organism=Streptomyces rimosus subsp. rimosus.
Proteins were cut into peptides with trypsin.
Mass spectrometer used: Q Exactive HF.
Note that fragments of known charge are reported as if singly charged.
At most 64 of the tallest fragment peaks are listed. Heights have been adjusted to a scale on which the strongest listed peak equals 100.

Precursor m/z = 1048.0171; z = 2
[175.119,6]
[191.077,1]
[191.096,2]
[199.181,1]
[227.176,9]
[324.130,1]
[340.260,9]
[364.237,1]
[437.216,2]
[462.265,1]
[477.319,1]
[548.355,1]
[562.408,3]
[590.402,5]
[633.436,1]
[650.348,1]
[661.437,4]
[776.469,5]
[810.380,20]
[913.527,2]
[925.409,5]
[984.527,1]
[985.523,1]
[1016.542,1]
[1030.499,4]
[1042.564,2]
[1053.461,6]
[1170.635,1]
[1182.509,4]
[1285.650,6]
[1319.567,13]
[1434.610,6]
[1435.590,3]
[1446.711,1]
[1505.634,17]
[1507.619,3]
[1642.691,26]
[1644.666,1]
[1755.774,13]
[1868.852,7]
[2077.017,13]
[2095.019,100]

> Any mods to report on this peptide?
Yes. Modification list: deamidation on N11 and carbamidomethylation on C12.

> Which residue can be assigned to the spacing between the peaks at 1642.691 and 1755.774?
A difference of 113.083 is observed; it matches leucine or isoleucine (L/I), residue mass 113.084.

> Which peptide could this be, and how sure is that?
LLILHADHEQN[Deamidated]C[Carbamidomethyl]STSTVR, secure, 99%

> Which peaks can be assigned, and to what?
y1	175.119
y4	462.265
y6	650.348
y7	810.380
y8	925.409
y9	1053.461
y10	1182.509
y11	1319.567
y12	1434.610
y13	1505.634
y14	1642.691
y15	1755.774
y16	1868.852
b2	227.176
b3	340.260
b5	590.402
b6	661.437
b7	776.469
b8	913.527
b9	1042.564
b10	1170.635
b11	1285.650
a2	199.181
a5	562.408
prec	2095.019
internal-HAD	324.130
internal-ILH	364.237
internal-LHAD	437.216
internal-LILH	477.319

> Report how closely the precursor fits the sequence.
Expected m/z 1048.0155; deviation +1.5 ppm.